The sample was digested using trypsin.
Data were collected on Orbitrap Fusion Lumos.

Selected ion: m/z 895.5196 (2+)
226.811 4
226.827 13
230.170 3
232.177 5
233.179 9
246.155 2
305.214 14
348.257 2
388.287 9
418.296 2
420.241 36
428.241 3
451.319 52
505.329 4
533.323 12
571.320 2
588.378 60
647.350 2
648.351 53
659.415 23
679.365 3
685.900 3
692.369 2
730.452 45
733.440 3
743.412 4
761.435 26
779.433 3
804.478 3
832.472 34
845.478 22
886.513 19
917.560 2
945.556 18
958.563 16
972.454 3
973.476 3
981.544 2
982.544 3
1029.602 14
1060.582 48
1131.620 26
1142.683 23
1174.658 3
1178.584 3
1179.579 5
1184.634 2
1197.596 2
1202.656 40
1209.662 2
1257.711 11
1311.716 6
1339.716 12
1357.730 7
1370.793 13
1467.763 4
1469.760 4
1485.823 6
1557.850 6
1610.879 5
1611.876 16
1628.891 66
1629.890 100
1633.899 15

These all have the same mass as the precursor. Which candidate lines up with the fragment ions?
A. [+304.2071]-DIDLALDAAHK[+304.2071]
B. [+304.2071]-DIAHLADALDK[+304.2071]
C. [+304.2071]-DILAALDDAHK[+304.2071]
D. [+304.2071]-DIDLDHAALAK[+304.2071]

The peptide is [+304.2071]-DIDLALDAAHK[+304.2071] (A).

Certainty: secure, 99%
Marked peaks: 305.214 -> tag ion, 420.241 -> b1, 451.319 -> y1, 505.329 -> a2, 533.323 -> b2, 588.378 -> y2, 648.351 -> b3, 659.415 -> y3, 685.900 -> y10++, 730.452 -> y4, 733.440 -> a4, 761.435 -> b4, 804.478 -> a5, 832.472 -> b5, 845.478 -> y5, 886.513 -> precursor-H2O++, 917.560 -> a6, 945.556 -> b6, 958.563 -> y6, 1029.602 -> y7, 1060.582 -> b7, 1131.620 -> b8, 1142.683 -> y8, 1174.658 -> a9, 1202.656 -> b9, 1257.711 -> y9, 1311.716 -> a10, 1339.716 -> b10, 1370.793 -> y10